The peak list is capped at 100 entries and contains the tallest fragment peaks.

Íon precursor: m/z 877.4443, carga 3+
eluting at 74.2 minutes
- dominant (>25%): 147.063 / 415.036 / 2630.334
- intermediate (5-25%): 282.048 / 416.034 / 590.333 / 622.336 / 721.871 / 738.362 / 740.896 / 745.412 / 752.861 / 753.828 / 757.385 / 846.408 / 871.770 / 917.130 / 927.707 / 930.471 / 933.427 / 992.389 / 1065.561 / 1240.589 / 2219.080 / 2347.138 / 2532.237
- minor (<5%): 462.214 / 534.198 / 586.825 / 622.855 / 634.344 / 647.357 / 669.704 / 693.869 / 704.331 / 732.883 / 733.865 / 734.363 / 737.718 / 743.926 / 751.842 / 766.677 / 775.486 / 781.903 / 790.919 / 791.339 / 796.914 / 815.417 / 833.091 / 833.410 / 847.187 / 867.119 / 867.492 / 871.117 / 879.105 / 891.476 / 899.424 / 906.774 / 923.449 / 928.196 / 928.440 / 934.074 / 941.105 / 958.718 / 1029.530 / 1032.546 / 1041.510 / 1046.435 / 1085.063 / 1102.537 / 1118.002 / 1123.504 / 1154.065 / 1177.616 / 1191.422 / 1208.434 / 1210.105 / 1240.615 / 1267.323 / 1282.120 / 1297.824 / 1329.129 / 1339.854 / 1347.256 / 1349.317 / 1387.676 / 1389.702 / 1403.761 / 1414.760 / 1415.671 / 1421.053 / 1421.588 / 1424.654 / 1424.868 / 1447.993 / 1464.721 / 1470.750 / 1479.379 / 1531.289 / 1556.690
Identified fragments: {"y4": 462.214, "y7": 745.412, "y11": 1240.589, "y12": 1387.676, "y17(2+)": 928.440, "b8": 775.486, "b12(2+)": 586.825, "b13(2+)": 622.336, "b21(2+)": 1085.063, "precursor-NH3(3+)": 871.770, "precursor": 2630.334}
Candidate sequences: {"LIVAAGHIPGENAFNSMYGLIEEGK": "highly likely"}
Chemical formula: C118H184N30O36S; Theoretical neutral mass: 2629.3210 Da; Bonds covered: 6 of 24; Precursor neutral mass: 2629.311 Da; Stretches of unproven order: L1-I8, P9-N12, N15-Y18, G19-I21, E22-K25

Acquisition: Sampled organism(s): Cuniculiplasma divulgatum. The sample: strain: S5 (JCM 30642T); material: cells; medium: modified DSMZ medium 88. Cleaved with trypsin.